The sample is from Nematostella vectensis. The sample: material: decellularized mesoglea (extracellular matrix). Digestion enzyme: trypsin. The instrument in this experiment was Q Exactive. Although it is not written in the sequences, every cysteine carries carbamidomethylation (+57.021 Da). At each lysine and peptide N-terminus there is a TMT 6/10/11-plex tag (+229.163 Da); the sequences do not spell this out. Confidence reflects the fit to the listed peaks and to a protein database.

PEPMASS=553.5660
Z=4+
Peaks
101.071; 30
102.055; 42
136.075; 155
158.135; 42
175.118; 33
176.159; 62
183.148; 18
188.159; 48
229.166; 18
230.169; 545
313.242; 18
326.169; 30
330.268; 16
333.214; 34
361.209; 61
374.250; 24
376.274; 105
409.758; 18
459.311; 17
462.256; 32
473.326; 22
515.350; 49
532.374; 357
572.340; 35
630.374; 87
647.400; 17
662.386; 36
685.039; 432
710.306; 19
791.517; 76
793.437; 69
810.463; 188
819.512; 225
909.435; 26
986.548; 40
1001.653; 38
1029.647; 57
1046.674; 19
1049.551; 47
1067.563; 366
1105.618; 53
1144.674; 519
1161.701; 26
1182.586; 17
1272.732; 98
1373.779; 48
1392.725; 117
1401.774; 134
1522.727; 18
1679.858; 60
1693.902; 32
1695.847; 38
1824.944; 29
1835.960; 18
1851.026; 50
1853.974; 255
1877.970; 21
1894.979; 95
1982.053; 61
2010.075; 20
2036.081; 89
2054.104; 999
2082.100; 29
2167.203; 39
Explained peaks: 376.274 y1 | 532.374 y2 | 647.400 y3 | 810.463 y4 | 1067.563 y6 | 1182.586 y7 | 1392.725 y9 | 1851.026 y11 | 361.209 b1 | 462.256 b2 | 819.512 b3 | 1029.647 b5 | 1144.674 b6 | 1272.732 b7 | 1401.774 b8 | 1679.858 b10 | 1835.960 b11 | 515.350 y2-NH3 | 630.374 y3-NH3 | 793.437 y4-NH3 | 1049.551 y6-H2O | 333.214 a1 | 791.517 a3 | 1001.653 a5 | 1373.779 a8 | 326.169 int PLD | 459.311 int TK | 101.071 immonium Q | 102.055 immonium E | 136.075 immonium Y | 230.169 whole tag
Candidates:
* MTKPLDQEYDRK (prob. 0.99)
Chemical formula: C89[13C]12H166N21[15N]3O28S
Calculated monoisotopic mass: 2210.2338 Da
Precursor error: +0.5 ppm
Intensity explained: 57%
Cleavages seen: 10 of 11
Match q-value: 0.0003
From protein: Uncharacterized protein (NEMVEDRAFT_v1g207976, A7S7G8)
Protein positions: 618-629
Taxon: Nematostella vectensis
Order taken from the database: P4-L5